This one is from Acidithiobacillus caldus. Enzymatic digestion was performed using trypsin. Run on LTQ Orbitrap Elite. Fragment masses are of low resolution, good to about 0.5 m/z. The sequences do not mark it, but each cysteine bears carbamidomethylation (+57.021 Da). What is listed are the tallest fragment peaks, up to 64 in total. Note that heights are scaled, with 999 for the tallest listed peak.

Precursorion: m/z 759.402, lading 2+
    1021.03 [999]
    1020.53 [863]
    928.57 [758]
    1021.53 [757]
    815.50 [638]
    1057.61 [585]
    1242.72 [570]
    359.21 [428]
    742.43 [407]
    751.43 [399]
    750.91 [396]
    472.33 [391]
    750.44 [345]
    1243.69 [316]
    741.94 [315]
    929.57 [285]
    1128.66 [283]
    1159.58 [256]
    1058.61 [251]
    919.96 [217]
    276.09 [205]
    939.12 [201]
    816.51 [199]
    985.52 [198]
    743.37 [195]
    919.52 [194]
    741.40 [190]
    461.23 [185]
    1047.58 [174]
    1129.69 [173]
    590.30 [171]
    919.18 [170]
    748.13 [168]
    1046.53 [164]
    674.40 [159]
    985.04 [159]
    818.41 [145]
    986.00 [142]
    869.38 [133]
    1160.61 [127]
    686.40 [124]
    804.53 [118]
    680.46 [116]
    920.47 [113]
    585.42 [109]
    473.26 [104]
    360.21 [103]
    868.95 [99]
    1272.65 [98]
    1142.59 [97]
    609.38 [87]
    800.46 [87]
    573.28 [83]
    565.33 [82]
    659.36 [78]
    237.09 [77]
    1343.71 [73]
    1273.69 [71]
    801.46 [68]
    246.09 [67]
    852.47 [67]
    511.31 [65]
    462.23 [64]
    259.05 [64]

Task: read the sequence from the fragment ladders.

With m/z 759.402 and charge 2+, the precursor has a neutral mass of 1516.789 Da.

y ladder (C-terminus first), start = water + proton (19.018):
y2 246.09: +227.07 = a gap (could be A + R, or K/Q + V, or L/I + N, in either order)
y3 359.21: +113.12 = L/I
y4 472.33: +113.12 = L/I
y5 585.42: +113.09 = L/I
y7 815.50: +230.08 = a gap (could be D + D, or E + T, or M + V, in either order)
y8 928.57: +113.07 = L/I
y9 1057.61: +129.04 = E
y10 1128.66: +71.05 = A
y11 1242.72: +114.06 = N
Gap from the last y ion to MH+: 275.08 = a gap (could be C(+57.02) + D, or F + K/Q, or K/Q + M(+15.99), in either order)

The b ions, taken from the N-terminus, build up from a proton (1.007):
b2 276.09: +275.08 = a gap (could be C(+57.02) + D, or F + K/Q, or K/Q + M(+15.99), in either order)
b4 461.23: +185.14 = a gap (could be A + N, or G + K/Q, in either order)
b5 590.30: +129.07 = E
b7 818.41: +228.11 = a gap (could be D + L/I, or E + V, or M + P, or N + N, in either order)
b9 1046.53: +228.12 = a gap (could be D + L/I, or E + V, or M + P, or N + N, in either order)
b10 1159.58: +113.05 = L/I
b11 1272.65: +113.07 = L/I
b12 1343.71: +71.06 = A
Remainder from the last b ion to MH+ minus water: 156.08 = R

From b 818.41, y 815.50 and the neutral mass: 115.11 = D
From b 818.41, y 585.42 and the neutral mass: 114.97 = D

Reading, N- to C-terminus: (275.08 Da)NAELDDLLLAR (unresolved stretches are given as masses). L is written for L/I.

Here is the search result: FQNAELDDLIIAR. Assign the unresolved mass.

- FQ: calculated 275.127, observed 275.08
Whole peptide: calculated 1516.789 Da, measured 1516.789.

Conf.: 0.99
Peak labels:
246.09 → y2
359.21 → y3
472.33 → y4
585.42 → y5
815.50 → y7
928.57 → y8
1057.61 → y9
1128.66 → y10
1242.72 → y11
276.09 → b2
461.23 → b4
590.30 → b5
818.41 → b7
1046.53 → b9
1159.58 → b10
1272.65 → b11
1343.71 → b12
259.05 → b2-NH3
573.28 → b5-NH3
800.46 → b7-H2O
1142.59 → b10-NH3
750.44 → prec-H2O++
360.21 → y3 iso1
462.23 → b4 iso1
473.26 → y4 iso1
816.51 → y7 iso1
929.57 → y8 iso1
1058.61 → y9 iso1
1129.69 → y10 iso1
1160.61 → b10 iso1
1243.69 → y11 iso1
1273.69 → b11 iso1